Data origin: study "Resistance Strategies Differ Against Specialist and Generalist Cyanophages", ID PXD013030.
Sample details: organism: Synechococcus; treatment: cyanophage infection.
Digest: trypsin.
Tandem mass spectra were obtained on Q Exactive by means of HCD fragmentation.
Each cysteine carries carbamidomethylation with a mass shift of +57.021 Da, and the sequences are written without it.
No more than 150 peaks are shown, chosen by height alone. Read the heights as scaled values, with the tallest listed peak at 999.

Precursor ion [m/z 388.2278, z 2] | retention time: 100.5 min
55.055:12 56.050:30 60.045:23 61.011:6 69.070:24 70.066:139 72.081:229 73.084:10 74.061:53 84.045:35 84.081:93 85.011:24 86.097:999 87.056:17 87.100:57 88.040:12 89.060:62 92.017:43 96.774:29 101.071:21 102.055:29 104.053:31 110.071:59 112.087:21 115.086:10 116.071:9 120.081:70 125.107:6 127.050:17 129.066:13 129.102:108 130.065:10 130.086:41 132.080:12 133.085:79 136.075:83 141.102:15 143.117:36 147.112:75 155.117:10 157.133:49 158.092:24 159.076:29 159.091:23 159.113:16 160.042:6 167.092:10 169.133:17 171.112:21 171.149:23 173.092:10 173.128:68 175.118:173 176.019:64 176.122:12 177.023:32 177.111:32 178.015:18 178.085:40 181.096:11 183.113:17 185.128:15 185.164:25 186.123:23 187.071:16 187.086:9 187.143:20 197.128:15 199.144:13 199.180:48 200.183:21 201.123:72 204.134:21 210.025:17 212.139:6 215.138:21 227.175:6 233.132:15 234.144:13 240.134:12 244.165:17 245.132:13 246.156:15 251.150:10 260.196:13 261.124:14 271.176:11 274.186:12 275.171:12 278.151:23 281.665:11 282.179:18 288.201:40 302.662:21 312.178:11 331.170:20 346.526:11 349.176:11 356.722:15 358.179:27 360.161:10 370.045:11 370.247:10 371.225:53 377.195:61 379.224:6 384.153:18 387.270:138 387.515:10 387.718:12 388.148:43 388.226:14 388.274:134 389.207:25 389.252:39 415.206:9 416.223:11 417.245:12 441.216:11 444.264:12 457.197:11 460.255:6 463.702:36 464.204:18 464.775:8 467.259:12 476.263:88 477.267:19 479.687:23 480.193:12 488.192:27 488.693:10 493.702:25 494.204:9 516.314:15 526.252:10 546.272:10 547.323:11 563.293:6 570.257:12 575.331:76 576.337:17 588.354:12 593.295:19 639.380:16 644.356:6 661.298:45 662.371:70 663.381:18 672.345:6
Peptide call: LSVVMAR
How sure: secure
Other candidates: none
PTMs: none
Elemental formula: C33H62N10O9S
Precursor mass error: -1.5 ppm
Backbone bonds with an ion: 5 of 6
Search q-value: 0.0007
Neutral mass: 774.441 Da
Order not shown by the fragments: L1-S2
Matched peaks: S immonium at 60.045 | V immonium at 72.081 | V immonium+i at 73.084 | L/I immonium at 86.097 | L/I immonium+i at 87.100 | M immonium at 104.053 | R-NH3 immonium at 112.087 | y1-NH3 at 158.092 | internal-VV-CO at 171.149 | a2 at 173.128 | y1 at 175.118 | y1+i at 176.122 | b2-H2O at 183.113 | internal-VV at 199.144 | b2 at 201.123 | y2 at 246.156 | b3-H2O at 282.179 | y3 at 377.195 | p-H2O^2 at 379.224 | p^2 at 388.226 | y4 at 476.263 | y4+i at 477.267 | y5 at 575.331 | y5+i at 576.337 | y6-H2O at 644.356